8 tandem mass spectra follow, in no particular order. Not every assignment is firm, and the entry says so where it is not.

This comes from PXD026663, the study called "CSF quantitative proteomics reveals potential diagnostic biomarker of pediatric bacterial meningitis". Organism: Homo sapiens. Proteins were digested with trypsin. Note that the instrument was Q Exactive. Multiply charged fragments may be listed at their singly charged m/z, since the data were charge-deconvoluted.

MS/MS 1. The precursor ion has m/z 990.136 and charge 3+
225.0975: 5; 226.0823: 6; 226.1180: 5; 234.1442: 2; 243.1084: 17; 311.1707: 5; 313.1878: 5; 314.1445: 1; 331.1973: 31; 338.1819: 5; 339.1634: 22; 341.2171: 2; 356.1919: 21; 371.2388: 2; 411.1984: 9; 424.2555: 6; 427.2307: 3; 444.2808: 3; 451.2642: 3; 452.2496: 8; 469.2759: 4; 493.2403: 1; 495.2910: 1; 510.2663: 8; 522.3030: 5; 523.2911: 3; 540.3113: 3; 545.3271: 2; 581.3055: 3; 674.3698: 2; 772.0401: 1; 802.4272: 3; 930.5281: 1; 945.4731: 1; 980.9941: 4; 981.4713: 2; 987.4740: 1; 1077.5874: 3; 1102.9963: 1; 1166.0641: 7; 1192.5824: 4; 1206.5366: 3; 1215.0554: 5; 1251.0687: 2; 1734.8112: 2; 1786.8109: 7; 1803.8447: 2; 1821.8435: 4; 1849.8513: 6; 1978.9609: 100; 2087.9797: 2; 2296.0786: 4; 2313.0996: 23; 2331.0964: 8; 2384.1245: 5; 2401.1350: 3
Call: QNLLAPQNAVSS[+79.9663]EETNDFKQETLPSK
Posterior probability: 50%
Other possibilities: QNLLAPQNAVS[+79.9663]SEETNDFKQETLPSK (confidence 20%); QNLLAPQNAVSSEET[+79.9663]NDFKQETLPSK (confidence 20%)
Localization is not certain.
Protein match: Osteopontin (SPP1, P10451)
Protein's organism: Homo sapiens
Neutral mass: 2967.386 Da
Identified fragments, assuming the first: 225.0975 is b2-H2O | 226.0823 is b2-NH3 | 226.1180 is internal PQ | 234.1442 is y2 | 243.1084 is b2 | 313.1878 is y3-H2O | 314.1445 is internal QNA | 331.1973 is y3 | 338.1819 is b3-H2O | 339.1634 is b3-NH3 | 341.2171 is internal NLL | 356.1919 is b3 | 411.1984 is internal APQN | 444.2808 is y4 | 451.2642 is b4-H2O | 452.2496 is b4-NH3 | 469.2759 is b4 | 510.2663 is internal PQNAV | 522.3030 is b5-H2O | 523.2911 is b5-NH3 | 540.3113 is b5 | 545.3271 is y5 | 674.3698 is y6 | 802.4272 is y7 | 930.5281 is y8 | 1077.5874 is y9 | 1166.0641 is y21-H3PO4 2+ | 1206.5366 is y21-NH3 2+ | 1734.8112 is y15-H3PO4 | 1821.8435 is y16-H3PO4 | 2331.0964 is y21-H3PO4

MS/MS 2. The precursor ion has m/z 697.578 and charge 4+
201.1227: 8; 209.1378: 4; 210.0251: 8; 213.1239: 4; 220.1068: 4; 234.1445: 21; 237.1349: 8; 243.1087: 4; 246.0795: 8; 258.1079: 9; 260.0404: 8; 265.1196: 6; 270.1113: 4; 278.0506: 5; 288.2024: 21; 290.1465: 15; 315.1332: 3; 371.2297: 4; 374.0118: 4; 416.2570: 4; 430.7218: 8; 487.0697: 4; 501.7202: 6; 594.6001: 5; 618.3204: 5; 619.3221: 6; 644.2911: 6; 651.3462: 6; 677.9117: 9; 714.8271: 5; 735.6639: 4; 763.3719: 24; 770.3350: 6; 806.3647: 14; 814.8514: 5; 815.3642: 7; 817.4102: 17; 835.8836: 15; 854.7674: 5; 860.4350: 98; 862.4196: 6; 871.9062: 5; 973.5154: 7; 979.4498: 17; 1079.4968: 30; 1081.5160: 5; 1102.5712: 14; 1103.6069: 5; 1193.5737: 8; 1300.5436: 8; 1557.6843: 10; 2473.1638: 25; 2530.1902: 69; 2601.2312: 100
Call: GEAGGQAEAREN[+0.9840]GEEAKELPGETLESK
Posterior probability: 80%
Neutral mass: 2786.283 Da
Identified fragments: 234.1445 is y2 | 243.1087 is internal GGQ | 258.1079 is b3 | 315.1332 is b4 | 371.2297 is internal KEL | 430.7218 is y8 2+ | 651.3462 is y12 2+ | 763.3719 is y7 | 860.4350 is y8 | 973.5154 is y9 | 1102.5712 is y10 | 2473.1638 is y23 | 2530.1902 is y24 | 2601.2312 is y25

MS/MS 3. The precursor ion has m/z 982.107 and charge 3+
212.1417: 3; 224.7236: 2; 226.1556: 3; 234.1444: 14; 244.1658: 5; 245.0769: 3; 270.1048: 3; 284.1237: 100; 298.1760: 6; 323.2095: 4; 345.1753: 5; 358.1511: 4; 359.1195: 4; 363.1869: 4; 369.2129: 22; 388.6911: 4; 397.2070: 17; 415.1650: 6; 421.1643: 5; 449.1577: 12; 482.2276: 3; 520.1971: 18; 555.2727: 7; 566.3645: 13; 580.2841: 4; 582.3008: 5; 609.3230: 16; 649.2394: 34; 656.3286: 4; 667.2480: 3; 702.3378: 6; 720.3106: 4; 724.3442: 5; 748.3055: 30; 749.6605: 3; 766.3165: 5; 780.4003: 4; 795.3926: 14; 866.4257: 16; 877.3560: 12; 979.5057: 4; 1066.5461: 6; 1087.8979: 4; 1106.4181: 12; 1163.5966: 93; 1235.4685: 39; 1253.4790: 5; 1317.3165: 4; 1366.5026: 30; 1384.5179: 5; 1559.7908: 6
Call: EDSPATFYC[+57.0215]ISMQWFREWESFVK isolated at M+1
Posterior probability: 50%
Neutral mass: 2943.299 Da (M+1 peak)
Identified fragments: 245.0769 is b2 | 609.3230 is y5 | 748.3055 is b7 | 795.3926 is y6

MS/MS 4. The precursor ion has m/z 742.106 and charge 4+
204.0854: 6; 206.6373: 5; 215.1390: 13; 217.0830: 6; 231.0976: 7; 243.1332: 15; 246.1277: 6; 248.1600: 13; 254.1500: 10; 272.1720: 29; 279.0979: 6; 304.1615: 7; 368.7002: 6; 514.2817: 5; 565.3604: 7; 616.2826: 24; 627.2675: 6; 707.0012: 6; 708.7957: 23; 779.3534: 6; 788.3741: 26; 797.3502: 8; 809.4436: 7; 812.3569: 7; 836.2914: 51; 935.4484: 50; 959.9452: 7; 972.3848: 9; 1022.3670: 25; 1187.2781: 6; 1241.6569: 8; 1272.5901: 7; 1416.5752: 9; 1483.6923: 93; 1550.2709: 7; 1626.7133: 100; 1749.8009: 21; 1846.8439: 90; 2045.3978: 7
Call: KLSENTDFLAPGVSSFTDSNQQESITK with a sodium ion in place of a proton (+21.982 Da); the site is not settled
Posterior probability: 40%
Neutral mass: 2964.395 Da
Identified fragments: 248.1600 is y2 | 254.1500 is internal PGV | 788.3741 is b7 | 797.3502 is y14 2+ | 935.4484 is b8 | 1272.5901 is y11 | 1749.8009 is y16 | 1846.8439 is y17

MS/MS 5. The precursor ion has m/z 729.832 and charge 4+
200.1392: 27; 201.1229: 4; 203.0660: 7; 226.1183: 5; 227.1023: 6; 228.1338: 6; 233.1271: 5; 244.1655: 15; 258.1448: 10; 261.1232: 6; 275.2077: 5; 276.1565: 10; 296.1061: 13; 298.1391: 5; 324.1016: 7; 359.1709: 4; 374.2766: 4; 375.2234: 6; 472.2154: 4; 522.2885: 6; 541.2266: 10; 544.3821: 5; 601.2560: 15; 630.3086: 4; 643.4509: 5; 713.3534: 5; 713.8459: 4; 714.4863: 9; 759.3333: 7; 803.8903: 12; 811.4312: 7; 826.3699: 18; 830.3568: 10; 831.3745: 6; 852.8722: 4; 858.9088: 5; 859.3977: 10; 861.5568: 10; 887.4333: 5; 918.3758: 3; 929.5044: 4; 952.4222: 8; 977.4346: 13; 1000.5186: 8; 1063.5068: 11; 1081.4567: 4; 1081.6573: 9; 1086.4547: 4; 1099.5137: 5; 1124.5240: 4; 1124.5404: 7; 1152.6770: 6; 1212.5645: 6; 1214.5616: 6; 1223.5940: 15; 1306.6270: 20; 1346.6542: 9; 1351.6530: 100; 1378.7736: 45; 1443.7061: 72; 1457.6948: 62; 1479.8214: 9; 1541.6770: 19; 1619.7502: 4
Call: ERADEPQWSLYPSDSQVS[+79.9663]EEVKTR
Posterior probability: 50%
Other possibilities: ERADEPQWSLYPSDSQVSEEVKT[+79.9663]R (confidence 25%); ERADEPQWSLYPSDS[+79.9663]QVSEEVKTR (confidence 5%)
Localization is not certain.
Neutral mass: 2915.299 Da
Identified fragments, assuming the first: 472.2154 is b4 | 601.2560 is b5 | 630.3086 is y11-H3PO4 2+ | 803.8903 is y14-H3PO4 2+ | 826.3699 is b7 | 852.8722 is y14 2+ | 929.5044 is y8-H3PO4 | 1081.4567 is b9-H2O | 1212.5645 is b10 | 1346.6542 is y12-H3PO4 | 1443.7061 is y13-H3PO4 | 1541.6770 is y13

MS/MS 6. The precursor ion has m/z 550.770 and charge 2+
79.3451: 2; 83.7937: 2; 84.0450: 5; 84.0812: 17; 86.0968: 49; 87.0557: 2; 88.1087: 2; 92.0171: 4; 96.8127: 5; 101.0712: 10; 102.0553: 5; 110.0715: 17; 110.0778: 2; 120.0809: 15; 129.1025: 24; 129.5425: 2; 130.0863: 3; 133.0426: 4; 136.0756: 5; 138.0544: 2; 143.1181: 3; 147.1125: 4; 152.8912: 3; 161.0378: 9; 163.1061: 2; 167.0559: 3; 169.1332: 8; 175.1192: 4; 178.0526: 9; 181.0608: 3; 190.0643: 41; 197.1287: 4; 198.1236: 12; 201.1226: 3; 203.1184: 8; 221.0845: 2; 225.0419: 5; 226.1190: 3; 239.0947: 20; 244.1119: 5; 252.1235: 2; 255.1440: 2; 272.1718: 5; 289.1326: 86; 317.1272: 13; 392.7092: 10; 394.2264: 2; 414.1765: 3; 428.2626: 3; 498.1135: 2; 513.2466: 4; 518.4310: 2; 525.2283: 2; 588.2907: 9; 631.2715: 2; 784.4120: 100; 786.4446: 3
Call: [+57.0215]-C[+57.0215]VPVC[+57.0215]GVPR
Posterior probability: 45%
Neutral mass: 1099.525 Da
Identified fragments: 133.0426 is immonium C(cam) | 169.1332 is internal VP-CO | 175.1192 is y1 | 190.0643 is a1 | 197.1287 is internal VP | 255.1440 is y2-NH3 | 272.1718 is y2 | 289.1326 is a2 | 317.1272 is b2 | 392.7092 is y7 2+ | 414.1765 is b3 | 428.2626 is y4 | 513.2466 is b4 | 588.2907 is y5 | 784.4120 is y7

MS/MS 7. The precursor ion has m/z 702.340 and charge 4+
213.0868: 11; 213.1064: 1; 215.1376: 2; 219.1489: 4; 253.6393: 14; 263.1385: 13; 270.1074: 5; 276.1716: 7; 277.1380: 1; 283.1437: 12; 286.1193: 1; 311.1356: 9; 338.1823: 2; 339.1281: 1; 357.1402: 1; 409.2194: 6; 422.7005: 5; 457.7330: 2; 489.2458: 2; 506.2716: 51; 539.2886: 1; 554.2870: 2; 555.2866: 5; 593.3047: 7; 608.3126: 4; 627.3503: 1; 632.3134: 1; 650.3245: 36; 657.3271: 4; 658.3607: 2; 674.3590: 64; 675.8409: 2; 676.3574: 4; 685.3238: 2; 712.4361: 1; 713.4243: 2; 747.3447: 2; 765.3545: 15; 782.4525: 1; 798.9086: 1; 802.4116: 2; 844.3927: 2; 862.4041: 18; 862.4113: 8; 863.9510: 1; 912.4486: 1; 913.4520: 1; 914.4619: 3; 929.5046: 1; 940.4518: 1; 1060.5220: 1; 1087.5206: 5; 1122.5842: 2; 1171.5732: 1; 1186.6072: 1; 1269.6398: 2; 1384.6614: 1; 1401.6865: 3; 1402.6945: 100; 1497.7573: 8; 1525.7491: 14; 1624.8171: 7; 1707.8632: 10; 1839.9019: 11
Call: [+57.0215]-YFKPGMPFDLMVFVTNPDGSPAYR
Posterior probability: 15%
Other possibilities: YFK[+57.0215]PGMPFDLMVFVTNPDGSPAYR (confidence 10%); YFKPGMPFDLM[+57.0215]VFVTNPDGSPAYR (confidence 5%)
Localization is not certain.
Neutral mass: 2805.331 Da
Identified fragments, assuming the first: 253.6393 is y4 2+ | 270.1074 is internal PDG | 286.1193 is internal PGM | 338.1823 is y2 | 357.1402 is internal PDGS | 409.2194 is y3 | 422.7005 is y8-H2O 2+ | 489.2458 is y4-NH3 | 506.2716 is y4 | 593.3047 is b4 | 632.3134 is b5-H2O | 650.3245 is b5 | 747.3447 is y7-H2O | 765.3545 is y7 | 844.3927 is y8-H2O | 862.4041 is y8

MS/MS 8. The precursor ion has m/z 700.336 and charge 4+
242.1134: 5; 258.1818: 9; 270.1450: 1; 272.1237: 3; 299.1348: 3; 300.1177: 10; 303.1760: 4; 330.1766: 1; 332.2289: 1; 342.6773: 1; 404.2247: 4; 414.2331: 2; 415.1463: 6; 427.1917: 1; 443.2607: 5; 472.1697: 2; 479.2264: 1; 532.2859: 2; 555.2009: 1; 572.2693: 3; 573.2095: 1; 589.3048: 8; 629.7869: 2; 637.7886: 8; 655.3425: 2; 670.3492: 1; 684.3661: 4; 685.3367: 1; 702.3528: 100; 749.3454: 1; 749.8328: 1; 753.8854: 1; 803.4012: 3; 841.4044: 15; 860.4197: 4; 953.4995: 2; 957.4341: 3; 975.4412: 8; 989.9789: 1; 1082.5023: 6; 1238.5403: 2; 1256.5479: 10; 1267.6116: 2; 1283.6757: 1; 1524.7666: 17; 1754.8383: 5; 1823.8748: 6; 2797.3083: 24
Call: unidentified
Neutral mass: 2797.315 Da